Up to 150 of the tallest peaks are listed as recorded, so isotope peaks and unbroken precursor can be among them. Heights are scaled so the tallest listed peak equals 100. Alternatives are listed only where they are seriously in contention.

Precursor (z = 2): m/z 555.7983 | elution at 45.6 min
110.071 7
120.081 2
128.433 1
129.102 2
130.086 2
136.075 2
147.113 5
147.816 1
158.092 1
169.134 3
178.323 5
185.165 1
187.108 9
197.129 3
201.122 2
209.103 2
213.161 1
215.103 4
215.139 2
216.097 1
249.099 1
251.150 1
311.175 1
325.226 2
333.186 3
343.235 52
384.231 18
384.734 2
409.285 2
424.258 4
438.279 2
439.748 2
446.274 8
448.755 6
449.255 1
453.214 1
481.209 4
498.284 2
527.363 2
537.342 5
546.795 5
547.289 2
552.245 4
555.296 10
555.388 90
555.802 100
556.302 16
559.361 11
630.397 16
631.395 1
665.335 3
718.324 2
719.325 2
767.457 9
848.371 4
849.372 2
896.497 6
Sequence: DVEHALLTGR [high, 99%]
Modified residues: none
Elemental formula: C47H79N15O16
Theoretical neutral mass: 1109.5829 Da
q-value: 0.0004
Measured neutral mass: 1109.582 Da
Order not fixed by the main ion series: T8-R10
Assignments: 110.07 = imm. H; 158.09 = y1-NH3; 187.11 = a2; 197.13 = internal-LT-H2O; 209.10 = internal-HA; 215.10 = b2; 215.14 = internal-LT; 333.19 = y3; 384.23 = y7^2+; 384.73 = y7^2+ isotope; 439.75 = y8-H2O^2+; 446.27 = y4; 448.76 = y8^2+; 449.26 = y8^2+ isotope; 453.21 = a4; 481.21 = b4; 498.28 = y9^2+; 546.80 = p-H2O^2+; 547.29 = p-NH3^2+; 552.25 = b5; 555.80 = p^2+; 556.30 = p^2+ isotope; 559.36 = y5; 630.40 = y6; 631.40 = y6 isotope; 665.34 = b6; 767.46 = y7; 896.50 = y8

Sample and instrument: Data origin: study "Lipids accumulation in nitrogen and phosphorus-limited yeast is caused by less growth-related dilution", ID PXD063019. The study's record names Yarrowia lipolytica and Rhodotorula toruloides. Conditions of this sample: strain: IFO0880; material: cells; method: label-free data-dependent acquisition, Orbitrap Fusion Lumos. The protease used was trypsin. Fragmented using HCD.